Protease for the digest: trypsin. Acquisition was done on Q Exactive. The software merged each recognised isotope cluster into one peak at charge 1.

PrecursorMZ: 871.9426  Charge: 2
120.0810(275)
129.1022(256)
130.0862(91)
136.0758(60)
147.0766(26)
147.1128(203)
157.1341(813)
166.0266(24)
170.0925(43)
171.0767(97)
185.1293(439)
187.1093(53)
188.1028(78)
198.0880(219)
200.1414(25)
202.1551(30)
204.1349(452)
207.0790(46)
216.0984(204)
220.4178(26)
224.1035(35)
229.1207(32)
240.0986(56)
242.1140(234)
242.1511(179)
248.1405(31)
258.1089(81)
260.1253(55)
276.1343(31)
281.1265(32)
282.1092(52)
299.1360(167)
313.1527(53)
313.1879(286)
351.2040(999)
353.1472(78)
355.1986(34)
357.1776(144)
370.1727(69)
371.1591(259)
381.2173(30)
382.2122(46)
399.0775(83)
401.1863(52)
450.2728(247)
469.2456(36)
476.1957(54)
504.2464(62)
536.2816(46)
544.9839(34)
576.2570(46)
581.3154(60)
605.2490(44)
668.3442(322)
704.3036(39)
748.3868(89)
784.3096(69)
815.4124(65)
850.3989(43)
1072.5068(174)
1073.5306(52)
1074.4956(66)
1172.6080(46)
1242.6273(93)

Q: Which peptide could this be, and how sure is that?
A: ALQSTAVEQFSMVFGK
Estimated probability: 0.99
Lower-ranked matches: none found

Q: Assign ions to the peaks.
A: 147.11 y1, 204.13 y2, 351.20 y3, 450.27 y4, 581.32 y5, 668.34 y6, 815.41 y7, 1072.51 y9, 1242.63 y11, 185.13 b2, 313.19 b3, 129.10 y1-18, 130.09 y1-17, 187.11 y2-17, 382.21 b4-18, 157.13 a2, 188.10 int QS-28, 198.09 int QS-18, 216.10 int QS, 229.12 int VE, 240.10 int EQ-18, 242.11 int STA-18, 242.15 int LQ, 248.14 int QF-28, 258.11 int EQ, 260.13 int STA, 276.13 int QF, 357.18 int VEQ, 504.25 int VEQF, 120.08 immonium F

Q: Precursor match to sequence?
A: The m/z calculates to 871.9427, so the error is -0.1 ppm.

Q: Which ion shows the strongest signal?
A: m/z 351.2040, ion y3, the last 3 residues (FGK), charge 1+.

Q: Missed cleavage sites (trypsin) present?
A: It has none.